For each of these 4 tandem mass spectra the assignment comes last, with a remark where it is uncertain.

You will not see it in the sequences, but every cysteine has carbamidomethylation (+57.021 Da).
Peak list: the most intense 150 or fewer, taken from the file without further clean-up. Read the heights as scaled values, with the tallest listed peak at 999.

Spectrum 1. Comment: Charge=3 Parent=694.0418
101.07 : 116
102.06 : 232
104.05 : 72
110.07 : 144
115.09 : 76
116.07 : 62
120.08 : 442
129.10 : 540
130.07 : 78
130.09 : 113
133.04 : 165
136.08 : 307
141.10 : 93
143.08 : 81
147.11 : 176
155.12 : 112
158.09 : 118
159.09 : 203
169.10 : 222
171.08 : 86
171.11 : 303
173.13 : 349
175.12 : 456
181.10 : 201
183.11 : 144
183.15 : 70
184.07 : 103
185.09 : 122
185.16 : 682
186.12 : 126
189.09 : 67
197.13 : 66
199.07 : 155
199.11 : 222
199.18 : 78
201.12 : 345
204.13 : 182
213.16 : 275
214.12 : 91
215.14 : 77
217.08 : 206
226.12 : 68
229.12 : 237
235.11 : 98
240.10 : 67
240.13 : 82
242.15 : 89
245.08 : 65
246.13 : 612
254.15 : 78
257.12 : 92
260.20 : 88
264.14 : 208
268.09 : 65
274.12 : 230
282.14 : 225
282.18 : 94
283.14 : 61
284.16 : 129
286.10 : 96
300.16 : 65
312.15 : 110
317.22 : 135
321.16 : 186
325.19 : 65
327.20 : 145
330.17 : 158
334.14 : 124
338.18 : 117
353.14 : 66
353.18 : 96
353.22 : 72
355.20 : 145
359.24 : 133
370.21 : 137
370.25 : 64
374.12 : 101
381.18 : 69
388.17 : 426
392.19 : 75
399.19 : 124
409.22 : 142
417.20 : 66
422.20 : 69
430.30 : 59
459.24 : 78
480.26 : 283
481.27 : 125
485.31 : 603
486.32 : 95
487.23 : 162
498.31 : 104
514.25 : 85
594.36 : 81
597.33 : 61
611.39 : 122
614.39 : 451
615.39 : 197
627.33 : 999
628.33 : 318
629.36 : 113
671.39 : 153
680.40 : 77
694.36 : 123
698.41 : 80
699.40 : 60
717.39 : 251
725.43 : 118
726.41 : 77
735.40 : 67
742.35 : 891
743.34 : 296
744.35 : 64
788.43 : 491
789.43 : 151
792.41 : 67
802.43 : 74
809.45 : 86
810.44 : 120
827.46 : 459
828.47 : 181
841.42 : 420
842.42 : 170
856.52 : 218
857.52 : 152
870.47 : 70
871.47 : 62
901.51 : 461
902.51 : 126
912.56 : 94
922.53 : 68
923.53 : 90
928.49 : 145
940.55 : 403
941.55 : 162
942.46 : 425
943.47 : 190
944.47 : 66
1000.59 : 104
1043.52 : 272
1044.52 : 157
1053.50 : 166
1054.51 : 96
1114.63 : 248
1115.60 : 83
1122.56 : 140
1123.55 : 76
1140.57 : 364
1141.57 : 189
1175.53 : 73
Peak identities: 175.12 -> y1 +R | 338.18 -> y2 +Y | 409.22 -> y3 +A | 480.26 -> y4 +A | 627.33 -> y5 +F | 742.35 -> y6 +D | 841.42 -> y7 +V | 942.46 -> y8 +T | 1043.52 -> y9 +T | 1140.57 -> y10 +P | 370.25 -> b3 +KLQ | 498.31 -> b4 +Q | 611.39 -> b5 +L | 698.41 -> b6 +S | 827.46 -> b7 +E | 940.55 -> b8 +L | 158.09 -> y1-NH3 | 321.16 -> y2-NH3 | 392.19 -> y3-NH3 | 1122.56 -> y10-H2O | 353.22 -> b3-NH3 | 594.36 -> b5-NH3 | 680.40 -> b6-H2O | 810.44 -> b7-NH3 | 923.53 -> b8-NH3 | 792.41 -> b14-NH3²⁺ | 912.56 -> a8 | 282.14 -> int(PTT-H2O) | 300.16 -> int(PTT) | 312.15 -> int(LSE-H2O) | 330.17 -> int(LSE) | 334.14 -> int(DFA) | 370.21 -> int(LQQ) | 417.20 -> int(TTVD) | 514.25 -> int(PTTVD) | 101.07 -> Imm-Q | 102.06 -> Imm-E | 120.08 -> Imm-F | 136.08 -> Imm-Y | 628.33 -> y5+i | 828.47 -> b7+i | 842.42 -> y7+i | 941.55 -> b8+i | 943.47 -> y8+i | 1044.52 -> y9+i | 1141.57 -> y10+i
Top hit: KLQQLSELPTTVDFAAYR [0.99]
Elemental formula: C94H150N24O29
Matched intensity: 38%

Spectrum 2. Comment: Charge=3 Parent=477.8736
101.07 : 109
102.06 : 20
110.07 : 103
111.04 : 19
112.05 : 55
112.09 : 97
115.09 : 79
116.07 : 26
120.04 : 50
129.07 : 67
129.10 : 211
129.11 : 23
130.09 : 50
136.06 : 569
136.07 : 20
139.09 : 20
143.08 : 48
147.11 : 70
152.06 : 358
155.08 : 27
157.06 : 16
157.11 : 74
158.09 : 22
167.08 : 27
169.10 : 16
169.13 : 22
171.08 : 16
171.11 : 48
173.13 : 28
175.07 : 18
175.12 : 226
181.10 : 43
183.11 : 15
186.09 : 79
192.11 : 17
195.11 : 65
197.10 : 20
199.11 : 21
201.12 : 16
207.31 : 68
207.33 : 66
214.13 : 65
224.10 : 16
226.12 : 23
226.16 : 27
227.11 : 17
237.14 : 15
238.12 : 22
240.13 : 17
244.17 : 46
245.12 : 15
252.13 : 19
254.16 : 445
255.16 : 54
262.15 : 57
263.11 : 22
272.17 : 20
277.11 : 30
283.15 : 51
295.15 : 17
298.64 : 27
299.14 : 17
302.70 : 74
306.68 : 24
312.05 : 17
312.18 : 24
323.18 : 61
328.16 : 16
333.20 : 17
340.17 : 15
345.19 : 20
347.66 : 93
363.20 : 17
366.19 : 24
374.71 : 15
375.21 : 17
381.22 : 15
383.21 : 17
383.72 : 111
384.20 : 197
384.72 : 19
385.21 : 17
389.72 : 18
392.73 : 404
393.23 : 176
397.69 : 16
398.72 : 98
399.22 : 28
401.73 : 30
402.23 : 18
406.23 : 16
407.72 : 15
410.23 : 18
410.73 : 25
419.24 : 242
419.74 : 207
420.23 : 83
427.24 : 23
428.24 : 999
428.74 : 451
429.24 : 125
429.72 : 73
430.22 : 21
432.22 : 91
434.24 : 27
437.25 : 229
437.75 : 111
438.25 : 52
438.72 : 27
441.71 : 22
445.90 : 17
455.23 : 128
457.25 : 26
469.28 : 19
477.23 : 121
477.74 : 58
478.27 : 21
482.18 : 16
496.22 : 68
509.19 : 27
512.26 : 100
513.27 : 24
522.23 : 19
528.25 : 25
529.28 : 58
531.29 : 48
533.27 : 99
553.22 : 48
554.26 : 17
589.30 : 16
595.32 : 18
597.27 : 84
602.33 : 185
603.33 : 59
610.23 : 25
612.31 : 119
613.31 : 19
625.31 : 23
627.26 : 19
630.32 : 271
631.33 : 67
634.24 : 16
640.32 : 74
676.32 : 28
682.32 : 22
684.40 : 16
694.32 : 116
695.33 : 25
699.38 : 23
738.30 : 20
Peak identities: 175.12 -> y1 +R | 262.15 -> y2 +S | 496.22 -> y4 +SM(+15.99) | 597.27 -> y5 +T | 694.32 -> y6 +P | 347.66 -> y6²⁺ | 214.13 -> b2 +RG | 482.18 -> b4 +S(+79.97)T | 553.22 -> b5 +A | 277.11 -> b5²⁺ | 610.23 -> b6 +G | 738.30 -> b7 +Q | 157.11 -> y1-H2O | 158.09 -> y1-NH3 | 245.12 -> y2-NH3 | 432.22 -> y4-CH4SO | 533.27 -> y5-CH4SO | 630.32 -> y6-CH4SO | 676.32 -> y6-H2O | 197.10 -> b2-NH3 | 283.15 -> b3-H3PO4 | 384.20 -> b4-H3PO4 | 455.23 -> b5-H3PO4 | 512.26 -> b6-H3PO4 | 640.32 -> b7-H3PO4 | 129.11 -> a1 | 101.07 -> Imm-Q | 112.09 -> Imm-R-NH3 | 385.21 -> b4-H3PO4+i | 631.33 -> y6-CH4SO+i
Top hit: RGS(+79.97)TAGQPTSM(+15.99)SR [0.80] / RGST(+79.97)AGQPTSM(+15.99)SR [0.15]

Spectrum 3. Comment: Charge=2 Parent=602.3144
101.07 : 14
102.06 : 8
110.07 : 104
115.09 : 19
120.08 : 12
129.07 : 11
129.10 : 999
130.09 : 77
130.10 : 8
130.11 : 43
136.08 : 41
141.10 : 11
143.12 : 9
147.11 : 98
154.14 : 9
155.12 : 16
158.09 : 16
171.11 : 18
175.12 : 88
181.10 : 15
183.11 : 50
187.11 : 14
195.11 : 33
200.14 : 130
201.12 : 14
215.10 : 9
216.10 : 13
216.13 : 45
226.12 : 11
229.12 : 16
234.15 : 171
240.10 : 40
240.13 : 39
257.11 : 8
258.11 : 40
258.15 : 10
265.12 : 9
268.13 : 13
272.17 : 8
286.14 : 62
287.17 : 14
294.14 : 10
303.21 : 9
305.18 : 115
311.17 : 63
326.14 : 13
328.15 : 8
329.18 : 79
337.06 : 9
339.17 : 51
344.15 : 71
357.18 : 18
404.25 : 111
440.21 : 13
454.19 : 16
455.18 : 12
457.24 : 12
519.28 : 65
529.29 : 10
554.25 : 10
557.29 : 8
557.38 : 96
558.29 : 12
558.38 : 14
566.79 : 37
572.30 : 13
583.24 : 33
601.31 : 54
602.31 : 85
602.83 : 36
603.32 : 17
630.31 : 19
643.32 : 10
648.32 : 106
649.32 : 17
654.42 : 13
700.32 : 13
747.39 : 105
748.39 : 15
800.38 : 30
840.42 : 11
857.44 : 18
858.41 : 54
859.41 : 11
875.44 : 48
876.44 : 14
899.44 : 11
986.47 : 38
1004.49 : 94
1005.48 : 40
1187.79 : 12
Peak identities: 147.11 -> y1 +K | 234.15 -> y2 +S | 305.18 -> y3 +A | 404.25 -> y4 +V | 519.28 -> y5 +D | 648.32 -> y6 +E | 747.39 -> y7 +V | 875.44 -> y8 +Q | 1004.49 -> y9 +E | 566.79 -> y10²⁺ +K | 200.14 -> b2 +AK | 329.18 -> b3 +E | 457.24 -> b4 +Q | 800.38 -> b7 +VED | 899.44 -> b8 +V | 129.10 -> y1-H2O | 130.09 -> y1-NH3 | 216.13 -> y2-H2O | 287.17 -> y3-H2O | 630.31 -> y6-H2O | 857.44 -> y8-H2O | 858.41 -> y8-NH3 | 986.47 -> y9-H2O | 183.11 -> b2-NH3 | 311.17 -> b3-H2O | 440.21 -> b4-NH3 | 602.31 -> p²⁺ | 143.12 -> int(VA-CO) | 171.11 -> int(VA) | 187.11 -> int(DV-CO) | 201.12 -> int(VE-CO) | 215.10 -> int(DV) | 229.12 -> int(VE) | 240.10 -> int(EQ-H2O) | 240.13 -> int(KE-H2O) | 258.11 -> int(EQ) | 258.15 -> int(KE) | 286.14 -> int(DVA) | 326.14 -> int(VED-H2O) | 339.17 -> int(EQV-H2O) | 344.15 -> int(VED) | 357.18 -> int(EQV) | 101.07 -> Imm-Q | 102.06 -> Imm-E | 130.11 -> y1-H2O+i | 649.32 -> y6+i | 748.39 -> y7+i | 859.41 -> y8-NH3+i | 876.44 -> y8+i | 1005.48 -> y9+i
Top hit: AKEQVEDVASK [0.99]
Elemental formula: C50H86N14O20
Matched intensity: 79%

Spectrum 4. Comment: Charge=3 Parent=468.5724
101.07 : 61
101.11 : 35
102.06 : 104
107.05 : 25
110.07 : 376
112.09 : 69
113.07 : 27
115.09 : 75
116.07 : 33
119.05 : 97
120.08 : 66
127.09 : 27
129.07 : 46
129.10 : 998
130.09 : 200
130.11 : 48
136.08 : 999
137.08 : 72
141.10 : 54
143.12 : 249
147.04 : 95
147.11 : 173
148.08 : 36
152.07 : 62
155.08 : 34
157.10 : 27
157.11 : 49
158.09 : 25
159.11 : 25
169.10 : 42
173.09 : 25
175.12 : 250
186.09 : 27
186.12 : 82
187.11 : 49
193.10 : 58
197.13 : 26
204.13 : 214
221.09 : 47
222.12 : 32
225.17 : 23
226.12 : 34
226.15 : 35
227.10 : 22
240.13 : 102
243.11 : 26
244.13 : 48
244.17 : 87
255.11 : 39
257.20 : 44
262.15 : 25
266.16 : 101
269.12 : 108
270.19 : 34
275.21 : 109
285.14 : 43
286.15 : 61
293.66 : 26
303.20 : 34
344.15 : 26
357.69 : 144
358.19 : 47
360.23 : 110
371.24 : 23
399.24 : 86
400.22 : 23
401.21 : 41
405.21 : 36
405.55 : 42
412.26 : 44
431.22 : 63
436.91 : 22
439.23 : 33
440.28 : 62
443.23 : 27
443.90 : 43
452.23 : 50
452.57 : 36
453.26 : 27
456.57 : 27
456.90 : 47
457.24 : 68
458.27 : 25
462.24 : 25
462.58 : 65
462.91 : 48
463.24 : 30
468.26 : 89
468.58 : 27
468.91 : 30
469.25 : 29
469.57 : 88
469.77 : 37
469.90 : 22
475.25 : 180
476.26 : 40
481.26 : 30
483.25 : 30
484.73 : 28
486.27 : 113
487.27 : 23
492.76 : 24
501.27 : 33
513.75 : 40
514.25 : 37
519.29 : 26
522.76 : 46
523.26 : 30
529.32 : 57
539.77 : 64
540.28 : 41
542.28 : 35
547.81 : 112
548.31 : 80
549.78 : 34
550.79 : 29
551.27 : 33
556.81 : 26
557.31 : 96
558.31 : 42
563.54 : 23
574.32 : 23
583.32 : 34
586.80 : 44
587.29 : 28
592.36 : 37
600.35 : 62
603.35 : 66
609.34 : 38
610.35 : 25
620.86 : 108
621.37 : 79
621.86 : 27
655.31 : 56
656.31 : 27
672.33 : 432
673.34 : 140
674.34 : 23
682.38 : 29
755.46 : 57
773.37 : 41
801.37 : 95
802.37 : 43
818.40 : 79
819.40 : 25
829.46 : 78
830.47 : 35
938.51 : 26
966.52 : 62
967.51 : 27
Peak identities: 147.11 -> y1 +K | 204.13 -> y2 +G | 303.20 -> y3 +V | 360.23 -> y4 +G | 475.25 -> y5 +D | 603.35 -> y6 +K | 270.19 -> b2 +RL | 399.24 -> b3 +E | 486.27 -> b4 +S | 557.31 -> b5 +A | 672.33 -> b6 +D | 801.37 -> b7 +E | 522.76 -> b9²⁺ +KD | 129.10 -> y1-H2O | 130.09 -> y1-NH3 | 186.12 -> y2-H2O | 187.11 -> y2-NH3 | 457.24 -> y5-H2O | 293.66 -> y6-NH3²⁺ | 357.69 -> y7-H2O²⁺ | 127.09 -> b2-NH3²⁺ | 540.28 -> b5-NH3 | 655.31 -> b6-NH3 | 513.75 -> b9-H2O²⁺ | 371.24 -> a3 | 458.27 -> a4 | 529.32 -> a5 | 462.58 -> p-H2O³⁺ | 468.58 -> p³⁺ | 400.22 -> int(KDGV) | 101.11 -> Imm-K | 102.06 -> Imm-E | 112.09 -> Imm-R-NH3 | 130.11 -> y1-H2O+i | 358.19 -> y7-H2O²⁺+i | 462.91 -> p-H2O³⁺+i | 468.91 -> p³⁺+i | 476.26 -> y5+i | 514.25 -> b9-H2O²⁺+i | 523.26 -> b9²⁺+i | 558.31 -> b5+i | 656.31 -> b6-NH3+i | 673.34 -> b6+i | 674.34 -> b6+2i | 802.37 -> b7+i
Top hit: RLESADEKDGVGK [0.90]
Elemental formula: C57H98N18O23
Matched intensity: 40%

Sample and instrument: Sampled organism(s): Neurospora crassa. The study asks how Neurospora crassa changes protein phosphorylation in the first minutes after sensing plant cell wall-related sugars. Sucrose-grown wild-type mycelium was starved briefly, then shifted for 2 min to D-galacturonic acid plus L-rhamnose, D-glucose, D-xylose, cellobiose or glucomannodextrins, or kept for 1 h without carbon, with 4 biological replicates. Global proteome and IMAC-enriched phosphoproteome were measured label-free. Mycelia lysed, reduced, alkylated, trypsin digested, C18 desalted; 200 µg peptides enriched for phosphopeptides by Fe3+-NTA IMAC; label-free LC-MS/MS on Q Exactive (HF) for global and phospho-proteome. Proteins were proteolysed with trypsin.